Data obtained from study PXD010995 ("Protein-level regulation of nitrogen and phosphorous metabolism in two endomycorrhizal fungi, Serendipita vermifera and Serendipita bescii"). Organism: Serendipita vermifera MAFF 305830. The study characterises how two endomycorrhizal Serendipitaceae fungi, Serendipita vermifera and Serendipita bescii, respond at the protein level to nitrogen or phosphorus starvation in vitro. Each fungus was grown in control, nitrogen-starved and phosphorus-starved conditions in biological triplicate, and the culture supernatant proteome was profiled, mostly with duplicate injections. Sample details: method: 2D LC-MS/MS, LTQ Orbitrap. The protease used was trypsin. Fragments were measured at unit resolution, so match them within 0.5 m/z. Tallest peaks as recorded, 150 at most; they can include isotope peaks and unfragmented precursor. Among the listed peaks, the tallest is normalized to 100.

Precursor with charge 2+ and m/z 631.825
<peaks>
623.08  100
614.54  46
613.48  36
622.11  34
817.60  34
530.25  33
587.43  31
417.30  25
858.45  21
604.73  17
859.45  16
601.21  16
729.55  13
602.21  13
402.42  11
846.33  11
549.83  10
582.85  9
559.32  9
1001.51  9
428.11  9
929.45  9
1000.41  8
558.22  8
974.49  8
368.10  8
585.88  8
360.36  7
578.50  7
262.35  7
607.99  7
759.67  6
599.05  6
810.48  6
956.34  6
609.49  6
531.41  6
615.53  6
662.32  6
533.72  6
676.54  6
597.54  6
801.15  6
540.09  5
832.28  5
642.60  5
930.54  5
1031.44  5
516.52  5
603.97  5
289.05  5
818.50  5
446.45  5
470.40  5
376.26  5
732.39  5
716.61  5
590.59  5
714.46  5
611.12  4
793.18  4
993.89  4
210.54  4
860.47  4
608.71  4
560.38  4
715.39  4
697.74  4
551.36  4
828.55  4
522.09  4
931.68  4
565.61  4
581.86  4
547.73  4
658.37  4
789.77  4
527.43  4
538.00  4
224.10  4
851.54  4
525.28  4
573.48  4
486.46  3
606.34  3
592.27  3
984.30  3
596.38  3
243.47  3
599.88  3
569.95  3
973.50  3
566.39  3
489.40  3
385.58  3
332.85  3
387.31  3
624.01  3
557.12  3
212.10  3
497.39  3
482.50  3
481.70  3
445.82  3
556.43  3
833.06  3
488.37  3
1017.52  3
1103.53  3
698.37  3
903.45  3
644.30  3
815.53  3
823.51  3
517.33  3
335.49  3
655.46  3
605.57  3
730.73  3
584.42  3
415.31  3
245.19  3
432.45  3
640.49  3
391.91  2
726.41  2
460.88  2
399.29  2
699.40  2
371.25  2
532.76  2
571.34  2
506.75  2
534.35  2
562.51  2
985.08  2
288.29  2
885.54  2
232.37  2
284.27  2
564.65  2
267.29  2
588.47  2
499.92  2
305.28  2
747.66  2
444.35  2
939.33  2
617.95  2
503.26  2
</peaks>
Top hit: TGSSITEGIGQGR
Confidence in the match: highly likely, 95%
Not ruled out: none close
PTMs: none; Calculated mass: 1261.6262 Da; Matched intensity: 26%; Bond coverage: 5 of 12; Taxon: Serendipita vermifera; Observed mass: 1261.635 Da; Order not fixed by the main ion series: T1-I5, T6-E7, Q11-R13
Ions assigned: 623.08 is p-H2O++; 817.60 is y8; 530.25 is y5; 587.43 is y6; 417.30 is y4; 846.33 is b9; 428.11 is b5-H2O; 360.36 is y3; 531.41 is y5 isotope; 903.45 is b10; 885.54 is b10-H2O; 588.47 is y6 isotope